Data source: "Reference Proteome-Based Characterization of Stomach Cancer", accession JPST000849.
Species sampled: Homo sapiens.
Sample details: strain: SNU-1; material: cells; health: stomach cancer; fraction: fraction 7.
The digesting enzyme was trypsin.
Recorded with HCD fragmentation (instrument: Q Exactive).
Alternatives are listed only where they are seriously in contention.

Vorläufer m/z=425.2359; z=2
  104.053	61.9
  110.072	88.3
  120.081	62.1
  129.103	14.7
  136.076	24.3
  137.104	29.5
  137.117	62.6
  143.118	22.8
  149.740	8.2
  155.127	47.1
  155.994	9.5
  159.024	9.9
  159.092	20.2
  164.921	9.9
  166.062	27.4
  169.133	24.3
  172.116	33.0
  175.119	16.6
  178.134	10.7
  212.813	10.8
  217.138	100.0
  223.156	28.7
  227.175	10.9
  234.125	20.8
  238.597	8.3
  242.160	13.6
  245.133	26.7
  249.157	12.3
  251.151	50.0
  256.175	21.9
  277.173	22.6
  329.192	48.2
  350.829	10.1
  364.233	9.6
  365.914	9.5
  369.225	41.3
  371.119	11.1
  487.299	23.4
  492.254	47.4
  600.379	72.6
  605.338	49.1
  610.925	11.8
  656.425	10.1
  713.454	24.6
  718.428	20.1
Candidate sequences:
* MLIYSSK[+8.0142] - moderate
* MLLYSSK[+8.0142] - very low
Fragment annotation (first sequence):
y1	155.127
y2	242.160
y3	329.192
y4	492.254
y5	605.338
y6	718.428
b2	245.133
y1-H2O	137.117
a2	217.138
immonium M	104.053
immonium Y	136.076